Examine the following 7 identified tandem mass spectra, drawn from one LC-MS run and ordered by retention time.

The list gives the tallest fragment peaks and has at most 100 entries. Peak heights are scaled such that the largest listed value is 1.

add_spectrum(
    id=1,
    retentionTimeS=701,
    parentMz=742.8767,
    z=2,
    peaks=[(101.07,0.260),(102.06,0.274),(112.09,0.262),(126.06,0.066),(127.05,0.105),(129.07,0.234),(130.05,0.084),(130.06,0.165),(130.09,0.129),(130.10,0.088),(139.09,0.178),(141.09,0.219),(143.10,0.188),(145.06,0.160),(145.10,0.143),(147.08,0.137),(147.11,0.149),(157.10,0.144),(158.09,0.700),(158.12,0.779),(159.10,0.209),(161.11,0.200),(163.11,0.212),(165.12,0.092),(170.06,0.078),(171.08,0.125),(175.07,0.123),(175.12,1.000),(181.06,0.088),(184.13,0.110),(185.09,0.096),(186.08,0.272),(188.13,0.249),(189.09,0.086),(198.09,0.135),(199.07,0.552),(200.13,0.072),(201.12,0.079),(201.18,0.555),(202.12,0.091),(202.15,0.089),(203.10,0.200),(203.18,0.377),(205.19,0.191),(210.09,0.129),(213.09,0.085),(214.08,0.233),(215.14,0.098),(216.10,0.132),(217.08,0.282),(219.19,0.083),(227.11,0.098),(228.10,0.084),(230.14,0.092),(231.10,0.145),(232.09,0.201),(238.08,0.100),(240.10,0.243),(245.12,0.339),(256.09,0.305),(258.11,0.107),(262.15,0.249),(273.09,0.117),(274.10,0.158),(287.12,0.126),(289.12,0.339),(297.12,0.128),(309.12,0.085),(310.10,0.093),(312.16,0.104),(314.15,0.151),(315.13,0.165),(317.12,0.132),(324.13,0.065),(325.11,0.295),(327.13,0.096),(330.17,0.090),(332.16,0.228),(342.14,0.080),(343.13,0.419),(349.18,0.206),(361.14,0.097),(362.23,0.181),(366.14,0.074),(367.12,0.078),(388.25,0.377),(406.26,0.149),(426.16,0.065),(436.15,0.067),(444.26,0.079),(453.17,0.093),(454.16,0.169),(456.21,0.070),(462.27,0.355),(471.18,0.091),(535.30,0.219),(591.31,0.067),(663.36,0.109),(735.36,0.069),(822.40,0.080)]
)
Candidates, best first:
- [iTRAQ8plex]-TEQSGSELSSR	99%
Peaks accounted for:
101.07 Q immonium
102.06 E immonium
112.09 R-NH3 immonium
158.09 y1-NH3
175.12 y1
214.08 int. SGS-H2O
232.09 int. SGS
245.12 y2-NH3
256.09 int. GSE-H2O
262.15 y2
274.10 int. GSE
312.16 int. SEL-H2O
330.17 int. SEL
332.16 y3-NH3
349.18 y3
361.14 int. SGSE
406.26 b1
444.26 y4-H2O
462.27 y4
535.30 b2
591.31 y5
663.36 b3
735.36 y7
822.40 y8

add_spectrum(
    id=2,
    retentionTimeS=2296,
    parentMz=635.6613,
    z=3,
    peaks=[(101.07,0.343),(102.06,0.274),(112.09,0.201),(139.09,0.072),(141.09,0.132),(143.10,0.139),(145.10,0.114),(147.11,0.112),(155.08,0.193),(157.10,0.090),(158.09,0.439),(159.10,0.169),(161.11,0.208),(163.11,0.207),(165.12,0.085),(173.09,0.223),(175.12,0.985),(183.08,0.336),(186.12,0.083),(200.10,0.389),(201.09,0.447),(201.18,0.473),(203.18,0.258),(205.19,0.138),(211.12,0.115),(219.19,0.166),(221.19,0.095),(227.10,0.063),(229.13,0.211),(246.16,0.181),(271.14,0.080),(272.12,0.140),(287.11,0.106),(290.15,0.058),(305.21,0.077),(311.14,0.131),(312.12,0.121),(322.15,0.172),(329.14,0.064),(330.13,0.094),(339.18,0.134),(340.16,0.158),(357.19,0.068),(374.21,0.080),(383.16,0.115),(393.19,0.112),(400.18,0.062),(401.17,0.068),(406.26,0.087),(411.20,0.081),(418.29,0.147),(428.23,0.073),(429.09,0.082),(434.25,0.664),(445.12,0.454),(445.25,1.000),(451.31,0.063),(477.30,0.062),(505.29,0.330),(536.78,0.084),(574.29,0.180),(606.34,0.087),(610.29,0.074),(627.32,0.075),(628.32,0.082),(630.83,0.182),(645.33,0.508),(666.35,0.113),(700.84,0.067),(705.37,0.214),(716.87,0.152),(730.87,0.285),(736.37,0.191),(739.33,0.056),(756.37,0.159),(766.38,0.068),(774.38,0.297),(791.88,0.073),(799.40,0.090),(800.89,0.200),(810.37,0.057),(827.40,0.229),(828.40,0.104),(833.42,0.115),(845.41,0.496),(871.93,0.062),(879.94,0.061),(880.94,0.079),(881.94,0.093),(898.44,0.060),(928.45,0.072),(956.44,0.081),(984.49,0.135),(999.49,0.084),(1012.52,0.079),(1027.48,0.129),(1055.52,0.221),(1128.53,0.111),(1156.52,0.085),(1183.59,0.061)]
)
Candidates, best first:
- [iTRAQ8plex]-EAEAQARAEAEAQAR	99%
Peaks accounted for:
101.07 Q immonium
102.06 E immonium
112.09 R-NH3 immonium
158.09 y1-NH3
173.09 int. AE-CO
175.12 y1
183.08 int. AE-H2O
200.10 int. AQ
201.09 int. AE
229.13 y2-NH3
246.16 y2
271.14 int. AQA
272.12 int. AEA
305.21 whole tag
311.14 int. EAQ-H2O
312.12 int. EAE-H2O
329.14 int. EAQ
330.13 int. EAE
357.19 y3-NH3
374.21 y3
400.18 int. AEAQ
401.17 int. AEAE
406.26 a1
428.23 y4-NH3
434.25 b1
445.25 y4
477.30 a2
505.29 b2
536.78 y10^2
574.29 y5
606.34 a3
627.32 y6-H2O
630.83 b9^2
645.33 y6
666.35 b10^2
700.84 y13^2
705.37 b4
730.87 b11^2
736.37 y14^2
756.37 y7-H2O
766.38 b12^2
774.38 y7
827.40 y8-H2O
828.40 y8-H2O M+1
833.42 b5
845.41 y8
984.49 y9-NH3
1055.52 y10-NH3
1183.59 y11-NH3

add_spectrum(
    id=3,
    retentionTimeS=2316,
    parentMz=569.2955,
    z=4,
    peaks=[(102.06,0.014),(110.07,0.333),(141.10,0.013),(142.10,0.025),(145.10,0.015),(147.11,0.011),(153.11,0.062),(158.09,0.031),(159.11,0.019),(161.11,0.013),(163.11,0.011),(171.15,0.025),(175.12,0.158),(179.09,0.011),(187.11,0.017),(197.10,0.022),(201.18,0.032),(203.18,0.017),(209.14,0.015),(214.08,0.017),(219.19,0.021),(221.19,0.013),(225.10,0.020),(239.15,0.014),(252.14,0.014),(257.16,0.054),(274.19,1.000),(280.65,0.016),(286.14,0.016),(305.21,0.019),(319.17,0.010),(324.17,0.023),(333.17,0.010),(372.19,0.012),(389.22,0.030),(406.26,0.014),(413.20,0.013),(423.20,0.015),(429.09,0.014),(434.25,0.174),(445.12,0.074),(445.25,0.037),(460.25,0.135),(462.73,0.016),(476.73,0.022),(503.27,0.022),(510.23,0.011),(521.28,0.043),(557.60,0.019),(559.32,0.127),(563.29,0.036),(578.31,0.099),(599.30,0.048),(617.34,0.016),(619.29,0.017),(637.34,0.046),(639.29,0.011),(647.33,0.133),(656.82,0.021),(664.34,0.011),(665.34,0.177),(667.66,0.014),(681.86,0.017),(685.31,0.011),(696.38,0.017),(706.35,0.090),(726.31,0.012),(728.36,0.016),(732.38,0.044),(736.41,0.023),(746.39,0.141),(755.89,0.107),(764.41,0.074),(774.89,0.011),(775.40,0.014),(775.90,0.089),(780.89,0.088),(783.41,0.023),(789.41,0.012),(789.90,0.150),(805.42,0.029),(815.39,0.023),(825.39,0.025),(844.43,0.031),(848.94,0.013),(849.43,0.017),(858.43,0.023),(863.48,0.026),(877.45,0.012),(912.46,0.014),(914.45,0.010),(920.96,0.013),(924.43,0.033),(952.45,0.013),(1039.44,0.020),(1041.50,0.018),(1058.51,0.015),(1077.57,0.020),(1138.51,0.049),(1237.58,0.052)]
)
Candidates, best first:
- [iTRAQ8plex]-ESGSVVVDREESHVADVR	99%
Peaks accounted for:
102.06 E immonium
110.07 H immonium
158.09 y1-NH3
159.11 int. SV-CO
175.12 y1
187.11 int. SV
197.10 int. SH-CO
225.10 int. SH
257.16 y2-NH3
274.19 y2
286.14 int. VAD
305.21 whole tag
324.17 int. SHV
372.19 y3-NH3
389.22 y3
406.26 a1
423.20 int. HVAD
434.25 b1
460.25 y4
503.27 b2-H2O
521.28 b2
559.32 y5
578.31 b3
599.30 y10^2
617.34 b9^2
637.34 a4
647.33 b4-H2O
656.82 y11^2
665.34 b4
667.66 b16^3
681.86 b10^2
696.38 y6
706.35 y12^2
736.41 a5
746.39 b11^2
755.89 y13^2
764.41 b5
780.89 b12-H2O^2
783.41 y7
789.90 b12^2
805.42 y14^2
848.94 y15^2
849.43 b13-H2O^2
858.43 b13^2
863.48 b6
877.45 y16^2
912.46 y8
920.96 y17^2
1041.50 y9
1077.57 b8

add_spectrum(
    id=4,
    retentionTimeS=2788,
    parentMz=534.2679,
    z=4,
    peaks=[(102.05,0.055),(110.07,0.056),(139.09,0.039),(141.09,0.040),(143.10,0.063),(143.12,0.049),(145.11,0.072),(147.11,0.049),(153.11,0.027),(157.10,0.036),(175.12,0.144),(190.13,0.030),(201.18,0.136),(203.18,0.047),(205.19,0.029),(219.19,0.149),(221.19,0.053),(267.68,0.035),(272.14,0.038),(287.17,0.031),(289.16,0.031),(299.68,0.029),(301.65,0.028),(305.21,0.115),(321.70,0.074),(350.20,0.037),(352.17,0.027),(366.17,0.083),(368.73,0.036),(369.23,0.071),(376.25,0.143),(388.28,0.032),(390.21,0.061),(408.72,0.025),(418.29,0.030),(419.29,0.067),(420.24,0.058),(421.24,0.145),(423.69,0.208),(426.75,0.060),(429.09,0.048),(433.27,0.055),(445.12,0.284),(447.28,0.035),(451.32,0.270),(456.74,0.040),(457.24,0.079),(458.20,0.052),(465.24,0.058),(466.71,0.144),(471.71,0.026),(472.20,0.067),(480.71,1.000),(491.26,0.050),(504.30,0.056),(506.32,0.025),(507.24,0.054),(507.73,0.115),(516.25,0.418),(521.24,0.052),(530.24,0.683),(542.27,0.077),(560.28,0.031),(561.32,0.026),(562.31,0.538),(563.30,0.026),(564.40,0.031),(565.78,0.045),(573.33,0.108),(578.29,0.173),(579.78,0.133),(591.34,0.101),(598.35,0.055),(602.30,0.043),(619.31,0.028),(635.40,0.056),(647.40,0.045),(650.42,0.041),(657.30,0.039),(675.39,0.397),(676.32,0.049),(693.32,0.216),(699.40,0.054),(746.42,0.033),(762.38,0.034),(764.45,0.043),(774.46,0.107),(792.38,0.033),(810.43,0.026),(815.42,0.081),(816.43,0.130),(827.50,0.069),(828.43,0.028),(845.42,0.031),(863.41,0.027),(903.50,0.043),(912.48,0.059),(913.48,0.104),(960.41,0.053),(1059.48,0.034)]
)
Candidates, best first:
- [iTRAQ8plex]-C[Carbamidomethyl]HEDNVVLAVDSTTNR	99%
Peaks accounted for:
102.05 E immonium
110.07 H immonium
175.12 y1
272.14 y2-NH3
289.16 y2
301.65 b2^2
305.21 whole tag
366.17 b3^2
390.21 y3
423.69 b4^2
465.24 b1
471.71 b5-H2O^2
472.20 b5-NH3^2
480.71 b5^2
491.26 y4
521.24 b6-H2O^2
530.24 b6^2
560.28 y5-H2O
578.29 y5
579.78 b7^2
602.30 b2
693.32 y6
792.38 y7
845.42 y8-H2O
863.41 y8
960.41 b5
1059.48 b6

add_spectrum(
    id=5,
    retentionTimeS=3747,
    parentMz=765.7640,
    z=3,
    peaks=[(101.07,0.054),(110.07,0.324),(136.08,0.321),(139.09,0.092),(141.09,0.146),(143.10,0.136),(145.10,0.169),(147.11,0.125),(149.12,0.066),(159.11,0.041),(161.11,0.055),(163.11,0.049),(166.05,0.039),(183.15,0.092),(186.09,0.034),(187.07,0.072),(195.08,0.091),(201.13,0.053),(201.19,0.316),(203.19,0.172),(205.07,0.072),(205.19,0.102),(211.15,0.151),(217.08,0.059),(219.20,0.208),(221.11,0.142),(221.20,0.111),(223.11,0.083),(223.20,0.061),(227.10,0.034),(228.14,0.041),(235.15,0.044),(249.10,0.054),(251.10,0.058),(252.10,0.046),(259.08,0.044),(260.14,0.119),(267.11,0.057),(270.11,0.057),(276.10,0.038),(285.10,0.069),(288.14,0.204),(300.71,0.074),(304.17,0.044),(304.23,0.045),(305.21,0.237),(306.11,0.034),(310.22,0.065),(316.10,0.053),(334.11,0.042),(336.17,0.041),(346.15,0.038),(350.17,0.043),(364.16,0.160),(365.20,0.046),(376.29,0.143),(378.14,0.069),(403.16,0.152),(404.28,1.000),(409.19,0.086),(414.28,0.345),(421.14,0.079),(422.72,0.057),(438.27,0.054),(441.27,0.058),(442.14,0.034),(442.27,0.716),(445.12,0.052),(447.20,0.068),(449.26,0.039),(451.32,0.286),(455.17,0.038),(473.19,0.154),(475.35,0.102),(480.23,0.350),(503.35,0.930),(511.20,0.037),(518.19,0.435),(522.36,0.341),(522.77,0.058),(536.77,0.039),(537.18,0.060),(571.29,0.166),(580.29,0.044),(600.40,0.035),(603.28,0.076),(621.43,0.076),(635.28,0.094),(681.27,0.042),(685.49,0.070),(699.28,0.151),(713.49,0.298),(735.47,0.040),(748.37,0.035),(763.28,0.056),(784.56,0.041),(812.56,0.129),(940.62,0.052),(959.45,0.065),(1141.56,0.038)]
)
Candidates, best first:
- [iTRAQ8plex]-VVPLVQM[Oxidation]GETDANVAK[iTRAQ8plex]	99%
Peaks accounted for:
101.07 Q immonium
305.21 whole tag
310.22 int. VPL
316.10 int. M[Oxidation]GE-H2O
334.11 int. M[Oxidation]GE
376.29 a1
404.28 b1
438.27 int. PLVQ
451.32 y1
475.35 a2
503.35 b2
522.36 y2
600.40 b3
621.43 y3
685.49 a4
713.49 b4
735.47 y4
784.56 a5
812.56 b5
940.62 b6

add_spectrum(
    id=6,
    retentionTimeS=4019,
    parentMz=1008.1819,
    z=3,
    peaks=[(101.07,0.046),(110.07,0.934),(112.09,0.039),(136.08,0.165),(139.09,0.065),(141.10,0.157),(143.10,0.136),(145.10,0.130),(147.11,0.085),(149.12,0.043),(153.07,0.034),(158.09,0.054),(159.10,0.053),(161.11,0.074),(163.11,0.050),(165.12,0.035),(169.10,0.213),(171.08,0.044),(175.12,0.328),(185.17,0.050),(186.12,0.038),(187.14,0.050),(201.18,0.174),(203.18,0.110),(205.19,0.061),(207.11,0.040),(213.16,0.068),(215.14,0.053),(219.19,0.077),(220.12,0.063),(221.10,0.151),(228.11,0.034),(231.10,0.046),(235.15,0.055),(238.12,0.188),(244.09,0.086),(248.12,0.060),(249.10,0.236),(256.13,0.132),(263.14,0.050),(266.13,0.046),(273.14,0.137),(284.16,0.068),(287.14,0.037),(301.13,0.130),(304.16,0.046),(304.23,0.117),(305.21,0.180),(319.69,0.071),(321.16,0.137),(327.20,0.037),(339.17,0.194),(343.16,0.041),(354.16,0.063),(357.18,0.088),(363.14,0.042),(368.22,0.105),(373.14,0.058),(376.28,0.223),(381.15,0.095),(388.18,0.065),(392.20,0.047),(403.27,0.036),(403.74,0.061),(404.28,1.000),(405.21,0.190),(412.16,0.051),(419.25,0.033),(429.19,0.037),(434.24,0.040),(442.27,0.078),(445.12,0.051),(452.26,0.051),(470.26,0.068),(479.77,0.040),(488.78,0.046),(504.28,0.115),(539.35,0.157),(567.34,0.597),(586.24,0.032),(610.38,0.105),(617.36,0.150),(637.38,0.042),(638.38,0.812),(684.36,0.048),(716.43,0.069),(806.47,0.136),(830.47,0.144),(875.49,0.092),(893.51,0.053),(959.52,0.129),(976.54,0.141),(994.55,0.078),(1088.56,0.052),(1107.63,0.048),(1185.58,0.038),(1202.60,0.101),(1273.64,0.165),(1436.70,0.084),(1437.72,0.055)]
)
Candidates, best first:
- [iTRAQ8plex]-VYAPASTLVDQHYANEENVLVTER	99%
Peaks accounted for:
101.07 Q immonium
110.07 H immonium
112.09 R-NH3 immonium
136.08 Y immonium
158.09 y1-NH3
169.10 int. AP
175.12 y1
185.17 int. LV-CO
187.14 int. TL-CO
213.16 int. LV
215.14 int. TL
231.10 int. TE
238.12 int. PAS-H2O
244.09 int. DQ
256.13 int. PAS
266.13 int. QH
273.14 int. HY-CO
287.14 y2-NH3
301.13 int. HY
304.16 y2
305.21 whole tag
327.20 int. NVL
343.16 int. VDQ
357.18 int. PAST
373.14 int. NEE
376.28 a1
381.15 int. DQH
388.18 y3-NH3
404.28 b1
405.21 y3
429.19 int. QHY
470.26 int. PASTL
504.28 y4
539.35 a2
567.34 b2
610.38 a3
617.36 y5
638.38 b3
716.43 y6
806.47 b5
830.47 y7
893.51 b6
959.52 y8
976.54 b7-H2O
994.55 b7
1088.56 y9
1107.63 b8
1185.58 y10-NH3
1202.60 y10
1273.64 y11
1436.70 y12
1437.72 y12 M+1

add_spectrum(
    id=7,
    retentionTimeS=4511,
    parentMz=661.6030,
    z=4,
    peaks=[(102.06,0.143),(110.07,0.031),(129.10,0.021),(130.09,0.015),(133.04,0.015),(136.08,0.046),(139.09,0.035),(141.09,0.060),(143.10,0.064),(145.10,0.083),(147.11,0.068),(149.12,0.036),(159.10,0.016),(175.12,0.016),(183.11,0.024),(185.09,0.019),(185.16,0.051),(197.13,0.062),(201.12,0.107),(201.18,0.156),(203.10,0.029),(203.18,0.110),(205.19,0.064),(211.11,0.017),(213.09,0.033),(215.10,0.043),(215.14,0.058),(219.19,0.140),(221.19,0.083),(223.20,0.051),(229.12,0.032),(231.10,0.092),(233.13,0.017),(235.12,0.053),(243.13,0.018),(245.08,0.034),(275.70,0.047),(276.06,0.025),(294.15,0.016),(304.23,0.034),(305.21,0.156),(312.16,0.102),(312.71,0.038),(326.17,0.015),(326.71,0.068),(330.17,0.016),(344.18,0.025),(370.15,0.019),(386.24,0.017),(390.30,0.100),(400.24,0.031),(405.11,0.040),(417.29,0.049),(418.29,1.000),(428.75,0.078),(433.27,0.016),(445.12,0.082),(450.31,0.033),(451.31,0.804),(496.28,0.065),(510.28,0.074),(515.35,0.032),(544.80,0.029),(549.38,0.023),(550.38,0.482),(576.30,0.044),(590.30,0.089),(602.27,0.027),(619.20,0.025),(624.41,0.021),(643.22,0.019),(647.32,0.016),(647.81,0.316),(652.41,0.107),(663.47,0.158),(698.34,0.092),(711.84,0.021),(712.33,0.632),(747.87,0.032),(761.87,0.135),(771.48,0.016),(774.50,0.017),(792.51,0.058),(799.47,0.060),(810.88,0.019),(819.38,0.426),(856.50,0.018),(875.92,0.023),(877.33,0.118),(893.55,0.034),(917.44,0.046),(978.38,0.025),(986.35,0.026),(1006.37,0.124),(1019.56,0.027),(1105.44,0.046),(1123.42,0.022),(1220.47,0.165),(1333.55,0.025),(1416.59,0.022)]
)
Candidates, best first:
- [iTRAQ8plex]-IPHFGYC[Carbamidomethyl]DEVDLTELVK[iTRAQ8plex]	99%
Peaks accounted for:
102.06 E immonium
110.07 H immonium
133.04 C(cam) immonium
136.08 Y immonium
197.13 int. LT-H2O
201.12 int. EV-CO
203.10 int. TE-CO
211.11 int. EV-H2O
213.09 int. TE-H2O
215.10 int. VD
215.14 int. LT
229.12 int. EV
231.10 int. TE
235.12 int. PH
243.13 int. EL
245.08 int. DE
275.70 y2^2
276.06 int. C[Carbamidomethyl]D
305.21 whole tag
312.16 int. DLT-H2O
326.17 int. LTE-H2O
326.71 b3^2
330.17 int. DLT
344.18 int. LTE
390.30 a1
400.24 b4^2
405.11 int. C[Carbamidomethyl]DE
418.29 b1
428.75 b5^2
451.31 y1
510.28 b6^2
515.35 b2
550.38 y2
590.30 b7^2
602.27 int. PHFGY
624.41 a3
647.81 b8^2
652.41 b3
663.47 y3
712.33 b9^2
761.87 b10^2
771.48 a4
774.50 y4-H2O
792.51 y4
799.47 b4
819.38 b11^2
856.50 b5
875.92 b12^2
893.55 y5
917.44 b13-H2O^2
1019.56 b6

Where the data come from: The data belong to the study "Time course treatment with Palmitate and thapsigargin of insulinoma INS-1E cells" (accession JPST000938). Sample from Rattus rattus. Recorded for this sample: material: INS-1E insulinoma cells; strain: INS-1E. Proteins were proteolysed with trypsin. Tandem mass spectra were obtained on LTQ Orbitrap Velos by means of HCD fragmentation.